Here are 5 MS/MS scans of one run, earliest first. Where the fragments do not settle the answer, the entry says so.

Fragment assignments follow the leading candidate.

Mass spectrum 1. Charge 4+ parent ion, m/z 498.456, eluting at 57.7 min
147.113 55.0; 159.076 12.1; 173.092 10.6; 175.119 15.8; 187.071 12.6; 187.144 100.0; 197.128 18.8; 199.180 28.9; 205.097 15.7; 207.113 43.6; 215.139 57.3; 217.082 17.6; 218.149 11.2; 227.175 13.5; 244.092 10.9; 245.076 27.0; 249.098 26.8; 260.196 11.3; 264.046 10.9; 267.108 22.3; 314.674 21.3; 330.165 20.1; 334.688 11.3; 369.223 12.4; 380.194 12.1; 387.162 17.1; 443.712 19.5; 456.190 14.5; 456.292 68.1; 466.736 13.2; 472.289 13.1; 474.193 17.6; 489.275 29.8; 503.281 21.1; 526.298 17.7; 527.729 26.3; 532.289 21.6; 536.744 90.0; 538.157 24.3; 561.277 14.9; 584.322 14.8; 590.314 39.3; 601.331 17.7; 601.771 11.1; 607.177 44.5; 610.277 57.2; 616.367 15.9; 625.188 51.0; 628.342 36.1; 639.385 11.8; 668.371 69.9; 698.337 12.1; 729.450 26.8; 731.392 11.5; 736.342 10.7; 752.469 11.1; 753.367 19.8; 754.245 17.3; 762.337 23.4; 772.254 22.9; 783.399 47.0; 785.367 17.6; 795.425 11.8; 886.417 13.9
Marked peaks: 147.113: y1, 387.162: int RDD, 443.712: y7++, 474.193: int RDDS, 536.744: y9++, 538.157: b4, 561.277: y4, 601.771: y10-NH3++, 607.177: b5-H2O, 610.277: y10++, 625.188: b5, 698.337: y5, 754.245: b6-H2O, 772.254: b6, 785.367: y6, 886.417: y7
Best match: C[Trioxidation]RDDSFFGETSHNYHK - very likely, 85%
Modified residues: trioxidation on C1; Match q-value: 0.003; Taxon: Homo sapiens

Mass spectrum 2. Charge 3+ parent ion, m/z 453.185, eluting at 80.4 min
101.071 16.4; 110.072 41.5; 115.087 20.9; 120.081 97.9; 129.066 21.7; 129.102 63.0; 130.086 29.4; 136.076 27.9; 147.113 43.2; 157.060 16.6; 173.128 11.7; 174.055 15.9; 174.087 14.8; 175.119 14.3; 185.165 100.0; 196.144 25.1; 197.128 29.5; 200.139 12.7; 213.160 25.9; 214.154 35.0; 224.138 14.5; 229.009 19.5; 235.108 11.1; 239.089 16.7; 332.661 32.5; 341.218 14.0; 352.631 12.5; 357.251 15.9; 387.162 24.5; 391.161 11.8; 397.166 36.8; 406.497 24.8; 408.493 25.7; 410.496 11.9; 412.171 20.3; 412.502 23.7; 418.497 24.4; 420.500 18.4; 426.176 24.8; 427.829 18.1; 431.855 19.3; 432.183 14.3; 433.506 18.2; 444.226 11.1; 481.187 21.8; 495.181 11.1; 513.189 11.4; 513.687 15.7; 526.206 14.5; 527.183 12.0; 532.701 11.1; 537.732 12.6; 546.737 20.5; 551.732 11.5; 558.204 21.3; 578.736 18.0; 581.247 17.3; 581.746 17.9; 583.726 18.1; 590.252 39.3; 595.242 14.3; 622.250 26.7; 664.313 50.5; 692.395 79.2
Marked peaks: 120.081: immonium F, 129.102: y1-H2O, 130.086: y1-NH3, 136.076: immonium Y, 147.113: y1, 174.087: a2, 391.161: y3-NH3, 431.855: p-CH4SO+++, 513.189: y8-H2O++, 513.687: y8-NH3++, 546.737: y9-CH4SO++, 578.736: y9++, 590.252: y10-CH4SO++, 622.250: y10++
Best match: NSLESYAFNM[Oxidation]K with a calcium ion in place of two protons (+37.947 Da) (unlocalised) - long shot, 25%

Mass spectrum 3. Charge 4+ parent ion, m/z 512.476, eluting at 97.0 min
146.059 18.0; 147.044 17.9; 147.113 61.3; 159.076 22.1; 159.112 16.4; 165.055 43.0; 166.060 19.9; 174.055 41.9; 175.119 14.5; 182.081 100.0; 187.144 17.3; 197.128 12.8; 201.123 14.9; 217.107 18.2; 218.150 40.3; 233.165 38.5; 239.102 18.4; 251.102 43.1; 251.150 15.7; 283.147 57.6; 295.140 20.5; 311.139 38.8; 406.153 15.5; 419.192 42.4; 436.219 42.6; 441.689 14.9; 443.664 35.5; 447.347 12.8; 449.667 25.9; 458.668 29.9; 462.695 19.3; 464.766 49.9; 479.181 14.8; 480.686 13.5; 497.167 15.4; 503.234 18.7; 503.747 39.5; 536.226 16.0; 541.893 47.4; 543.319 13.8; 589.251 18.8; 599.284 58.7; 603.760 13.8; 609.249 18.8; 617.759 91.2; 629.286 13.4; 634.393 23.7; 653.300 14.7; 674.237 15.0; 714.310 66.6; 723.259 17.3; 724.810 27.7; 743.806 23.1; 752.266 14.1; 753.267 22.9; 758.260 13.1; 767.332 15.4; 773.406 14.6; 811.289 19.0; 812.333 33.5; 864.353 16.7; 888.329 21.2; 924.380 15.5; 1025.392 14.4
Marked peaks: 147.113: y1, 201.123: y2-NH3, 218.150: y2, 283.147: a2, 311.139: b2, 419.192: y3-NH3, 436.219: y3, 497.167: int DYW[Dioxidation], 541.893: y13+++, 589.251: b9++, 599.284: y4, 609.249: b10-NH3++, 617.759: b10++, 714.310: y5, 724.810: b12++, 743.806: y12++, 812.333: y13++
Best match: YFLHDDRDDGVDYW[Dioxidation]AK - very likely, 90%
Modified residues: dioxidation on W14; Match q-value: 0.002; Taxon: Homo sapiens

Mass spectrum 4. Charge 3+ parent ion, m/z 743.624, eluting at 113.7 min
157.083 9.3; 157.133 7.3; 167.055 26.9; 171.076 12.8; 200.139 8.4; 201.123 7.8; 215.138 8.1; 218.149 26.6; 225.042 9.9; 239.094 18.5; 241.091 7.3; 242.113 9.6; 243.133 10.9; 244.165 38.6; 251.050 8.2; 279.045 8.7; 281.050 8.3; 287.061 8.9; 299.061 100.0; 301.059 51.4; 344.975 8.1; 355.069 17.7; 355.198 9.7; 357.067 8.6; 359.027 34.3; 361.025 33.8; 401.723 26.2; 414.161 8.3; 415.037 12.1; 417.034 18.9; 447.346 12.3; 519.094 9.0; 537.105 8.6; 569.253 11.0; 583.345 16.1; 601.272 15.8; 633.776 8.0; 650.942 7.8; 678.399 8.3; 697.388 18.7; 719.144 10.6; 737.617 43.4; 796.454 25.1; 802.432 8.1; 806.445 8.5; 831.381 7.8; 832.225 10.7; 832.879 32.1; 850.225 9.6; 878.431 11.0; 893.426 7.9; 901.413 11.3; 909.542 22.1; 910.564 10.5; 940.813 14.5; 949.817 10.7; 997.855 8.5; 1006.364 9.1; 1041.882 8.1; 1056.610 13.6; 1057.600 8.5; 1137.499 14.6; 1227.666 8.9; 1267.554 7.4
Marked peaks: 200.139: y2-H2O, 201.123: y2-NH3, 218.149: y2, 251.050: a2, 279.045: b2, 401.723: y7++, 569.253: y10++, 601.272: y16+++, 633.776: y11++, 650.942: y17+++, 719.144: b6-H2O, 737.617: p-H2O+++, 802.432: y7, 832.225: b7-H2O, 832.879: y15++, 850.225: b7, 901.413: y16++, 940.813: b16-H2O++, 949.817: b16++, 997.855: b17-NH3++, 1006.364: b17++, 1041.882: b18++, 1137.499: y10
Best match: EC[Methylthio]C[Methylthio]HGDLLEC[Methylthio]ADDR[Methyl]ADLAK - toss-up, 40%; else EC[Methylthio]C[Methylthio]HGDLLEC[Methylthio]ADD[Methyl]RADLAK - long shot, 25%; else EC[Methylthio]C[Methylthio]HGDLLEC[Methylthio]ADDRAD[Methyl]LAK - long shot, 25%

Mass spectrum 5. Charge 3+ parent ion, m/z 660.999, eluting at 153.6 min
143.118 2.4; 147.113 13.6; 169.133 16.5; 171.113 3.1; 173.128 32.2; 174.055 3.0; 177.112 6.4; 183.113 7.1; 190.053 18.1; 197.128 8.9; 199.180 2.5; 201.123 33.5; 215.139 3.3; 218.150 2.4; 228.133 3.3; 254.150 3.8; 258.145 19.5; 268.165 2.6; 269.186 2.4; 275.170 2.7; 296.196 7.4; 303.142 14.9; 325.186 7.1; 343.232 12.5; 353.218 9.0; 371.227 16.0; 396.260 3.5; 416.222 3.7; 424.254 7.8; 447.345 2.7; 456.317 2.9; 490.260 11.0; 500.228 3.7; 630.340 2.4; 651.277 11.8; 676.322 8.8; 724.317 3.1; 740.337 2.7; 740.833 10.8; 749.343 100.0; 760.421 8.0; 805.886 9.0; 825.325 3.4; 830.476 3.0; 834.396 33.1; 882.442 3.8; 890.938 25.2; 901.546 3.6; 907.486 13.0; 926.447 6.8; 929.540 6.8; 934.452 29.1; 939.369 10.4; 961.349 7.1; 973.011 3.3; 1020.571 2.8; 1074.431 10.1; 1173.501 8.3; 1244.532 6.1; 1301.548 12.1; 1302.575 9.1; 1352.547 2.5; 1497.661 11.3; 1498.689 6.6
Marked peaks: -
Best match: unassigned

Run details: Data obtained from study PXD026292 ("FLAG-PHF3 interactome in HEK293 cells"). The specimen is from Homo sapiens. Proteins were subjected to digestion with trypsin. The fragmentation method was HCD, and the measurements were made on Q Exactive.